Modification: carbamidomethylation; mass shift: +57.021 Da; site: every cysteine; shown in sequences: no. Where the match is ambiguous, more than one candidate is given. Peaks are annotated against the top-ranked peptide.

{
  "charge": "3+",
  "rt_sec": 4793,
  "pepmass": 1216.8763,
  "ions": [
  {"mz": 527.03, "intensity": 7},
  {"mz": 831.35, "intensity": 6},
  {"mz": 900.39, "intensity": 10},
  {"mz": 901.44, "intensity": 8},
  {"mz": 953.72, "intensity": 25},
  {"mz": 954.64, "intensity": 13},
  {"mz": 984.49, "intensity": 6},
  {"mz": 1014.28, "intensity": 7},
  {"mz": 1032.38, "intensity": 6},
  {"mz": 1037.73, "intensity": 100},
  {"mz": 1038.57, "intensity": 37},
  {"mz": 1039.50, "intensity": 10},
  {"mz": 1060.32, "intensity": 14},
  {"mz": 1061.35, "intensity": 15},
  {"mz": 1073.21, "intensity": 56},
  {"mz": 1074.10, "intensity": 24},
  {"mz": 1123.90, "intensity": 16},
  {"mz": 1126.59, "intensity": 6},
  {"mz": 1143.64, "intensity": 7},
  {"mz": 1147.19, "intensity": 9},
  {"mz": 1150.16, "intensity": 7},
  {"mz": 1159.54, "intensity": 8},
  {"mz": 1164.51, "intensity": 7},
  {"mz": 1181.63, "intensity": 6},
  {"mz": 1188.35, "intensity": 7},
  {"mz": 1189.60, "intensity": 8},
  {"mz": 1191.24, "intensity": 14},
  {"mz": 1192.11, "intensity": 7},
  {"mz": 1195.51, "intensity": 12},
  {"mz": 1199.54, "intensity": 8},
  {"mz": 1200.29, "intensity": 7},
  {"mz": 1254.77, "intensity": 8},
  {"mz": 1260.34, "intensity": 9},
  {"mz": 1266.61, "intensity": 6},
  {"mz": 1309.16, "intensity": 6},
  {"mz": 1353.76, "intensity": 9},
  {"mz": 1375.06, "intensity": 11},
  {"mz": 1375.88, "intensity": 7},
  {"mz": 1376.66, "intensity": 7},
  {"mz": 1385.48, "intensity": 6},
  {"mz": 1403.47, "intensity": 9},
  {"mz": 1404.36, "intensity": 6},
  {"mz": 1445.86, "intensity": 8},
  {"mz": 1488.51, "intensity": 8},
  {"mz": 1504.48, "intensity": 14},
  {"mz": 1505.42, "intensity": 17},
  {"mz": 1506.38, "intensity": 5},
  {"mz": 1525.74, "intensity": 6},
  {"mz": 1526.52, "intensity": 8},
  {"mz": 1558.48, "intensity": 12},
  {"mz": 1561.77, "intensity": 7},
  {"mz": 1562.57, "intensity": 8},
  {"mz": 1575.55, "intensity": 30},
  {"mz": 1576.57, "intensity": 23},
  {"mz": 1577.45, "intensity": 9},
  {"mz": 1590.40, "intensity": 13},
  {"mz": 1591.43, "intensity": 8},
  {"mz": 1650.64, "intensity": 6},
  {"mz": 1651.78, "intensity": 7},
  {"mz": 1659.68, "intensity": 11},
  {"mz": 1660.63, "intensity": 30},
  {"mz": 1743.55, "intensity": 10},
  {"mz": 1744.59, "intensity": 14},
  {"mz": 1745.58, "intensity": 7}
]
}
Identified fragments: 1037.73 is y18(2+), 1073.21 is y19(2+), 1575.55 is b15, 953.72 is y16(2+), 1576.57 is b15 iso1, 1123.90 is y20(2+), 1061.35 is a11, 1504.48 is b14, 1060.32 is y9, 1558.48 is b15-NH3, 1659.68 is b30(2+), 1375.06 is b25(2+), 900.39 is y8, 1743.55 is b17, 1403.47 is b13, 1488.51 is b27(2+), 1188.35 is y10, 1014.28 is b10-H2O, 1561.77 is b28(2+), 1200.29 is b12-NH3, 1525.74 is y27(2+), 1309.16 is y23(2+), 831.35 is y14(2+), 1404.36 is b13 iso1, 1385.48 is b13-H2O, 1032.38 is b10, 1650.64 is b30-H2O(2+)
Best candidate: GNDAIQCADSGQWTAPAPFCEALQCPEFPVPSK - 90%
Modified residues: only the fixed ones
Precursor mass error: -1.3 ppm
Bonds covered: 13 of 32
Neutral mass: 3647.607 Da
Residues the ladder does not order: G1-Q6, C7-S10, G11-W13, P16-A17, P18-F19, C20-L23, P26-E27, P29-V30, P31-K33

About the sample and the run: Proteolysis: trypsin. The spectra were recorded with CID fragmentation. Expect fragment mass errors of up to 0.5 m/z.